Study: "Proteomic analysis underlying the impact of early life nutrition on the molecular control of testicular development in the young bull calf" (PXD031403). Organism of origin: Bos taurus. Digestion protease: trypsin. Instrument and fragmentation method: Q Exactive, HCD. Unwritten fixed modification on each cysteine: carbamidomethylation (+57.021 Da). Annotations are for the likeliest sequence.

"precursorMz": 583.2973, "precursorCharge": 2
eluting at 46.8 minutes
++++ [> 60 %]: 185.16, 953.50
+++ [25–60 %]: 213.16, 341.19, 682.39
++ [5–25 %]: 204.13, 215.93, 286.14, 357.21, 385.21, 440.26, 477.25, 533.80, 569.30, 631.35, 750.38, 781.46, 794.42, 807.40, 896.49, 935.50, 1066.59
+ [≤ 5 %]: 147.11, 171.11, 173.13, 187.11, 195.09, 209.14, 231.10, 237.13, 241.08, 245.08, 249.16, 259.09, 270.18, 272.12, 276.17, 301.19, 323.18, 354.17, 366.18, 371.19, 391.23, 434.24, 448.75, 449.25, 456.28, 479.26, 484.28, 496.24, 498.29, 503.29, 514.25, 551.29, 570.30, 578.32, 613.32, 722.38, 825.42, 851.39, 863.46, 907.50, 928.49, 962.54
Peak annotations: y2 +TR 276.17 | y4 +NL 503.29 | y5 +Q 631.35 | y6 +Y 794.42 | y7 +L 907.50 | b2 +EE 259.09 | b2-H2O 241.08 | b3-H2O 354.17 | a2 231.10
Likeliest peptide: EELYQNLTR (confidence 0.90)
Elemental formula: C50H80N14O18
Monoisotopic mass: 1164.5775 Da
Intensity explained: 6%
Bond coverage: 5 of 8
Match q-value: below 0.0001
Protein: Spectrin alpha chain, non-erythrocytic 1 (SPTAN1, A0A3Q1N827)
Organism: Bos taurus
Residues the ladder does not order: N6-L7, T8-R9
Likely also present: VLGDVIEVHGK (2+), giving y1 147.11 | y2 204.13 | b2 213.16 | b3 270.18 | y3 341.19 | b4 385.21 | y4 440.26 | b5 484.28 | y5 569.30 | y6 682.39 | y7 781.46 | y8 896.49 | y9 953.50 | y10 1066.59